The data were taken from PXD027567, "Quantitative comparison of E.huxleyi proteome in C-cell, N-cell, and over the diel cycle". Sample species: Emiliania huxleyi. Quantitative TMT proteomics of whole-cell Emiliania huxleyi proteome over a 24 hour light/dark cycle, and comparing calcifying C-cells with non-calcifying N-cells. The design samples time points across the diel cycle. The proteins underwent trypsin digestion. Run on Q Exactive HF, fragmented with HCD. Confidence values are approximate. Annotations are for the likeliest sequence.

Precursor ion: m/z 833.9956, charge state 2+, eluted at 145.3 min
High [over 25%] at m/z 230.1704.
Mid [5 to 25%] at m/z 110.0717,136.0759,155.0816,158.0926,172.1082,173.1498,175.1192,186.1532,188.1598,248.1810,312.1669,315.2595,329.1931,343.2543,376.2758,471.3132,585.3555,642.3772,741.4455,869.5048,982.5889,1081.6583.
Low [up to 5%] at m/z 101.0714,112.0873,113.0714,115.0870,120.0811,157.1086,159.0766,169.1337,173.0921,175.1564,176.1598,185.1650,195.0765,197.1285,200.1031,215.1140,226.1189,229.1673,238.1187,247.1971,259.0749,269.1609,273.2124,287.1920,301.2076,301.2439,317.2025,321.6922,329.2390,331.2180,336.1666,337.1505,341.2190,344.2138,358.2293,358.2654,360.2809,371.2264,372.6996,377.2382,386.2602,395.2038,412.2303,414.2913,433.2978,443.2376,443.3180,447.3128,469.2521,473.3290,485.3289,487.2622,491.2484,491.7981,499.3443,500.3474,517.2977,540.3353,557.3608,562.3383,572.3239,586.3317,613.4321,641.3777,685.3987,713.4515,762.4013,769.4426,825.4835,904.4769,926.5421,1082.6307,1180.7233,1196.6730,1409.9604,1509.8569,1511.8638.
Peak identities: y_1 175.1192 | y_3 329.1931 | y_5 487.2622 | y_6 586.3317 | y_7 685.3987 | y_9 926.5421 | y_11 1082.6307 | y_12 1196.6730 | b_1 343.2543 | b_2 471.3132 | b_3 585.3555 | b_4 642.3772 | b_5 741.4455 | b_6 869.5048 | b_7 982.5889 | b_8 1081.6583 | b_9 1180.7233 | y_1-H2O 157.1086 | y_1-NH3 158.0926 | y_2-NH3 215.1140 | y_3-NH3 312.1669 | y_4-H2O 412.2303 | y_5-H2O 469.2521 | a_1 315.2595 | a_2 443.3180 | a_3 557.3608 | a_5 713.4515 | prec-NH3(2+) 825.4835 | int. VQL 341.2190 | imm Q 101.0714 | imm R-NH3 112.0873 | intact tag 230.1704
Top hit: (+229.16)-LQNGVQLVVGTPGR, 99%
Modifications: a TMT 6/10/11-plex tag on the N-terminus; Chemical formula: C70[13C]4H128N21[15N]O21; Precursor mass error: +2.3 ppm; Intensity explained: 60%; Bonds covered: 11 of 13; Source protein: RNA helicase (EMIHUDRAFT_413872, R1C896); Position in protein: 139-152; Measured neutral mass: 1665.977 Da; Order taken from the database: G10-T11, P12-G13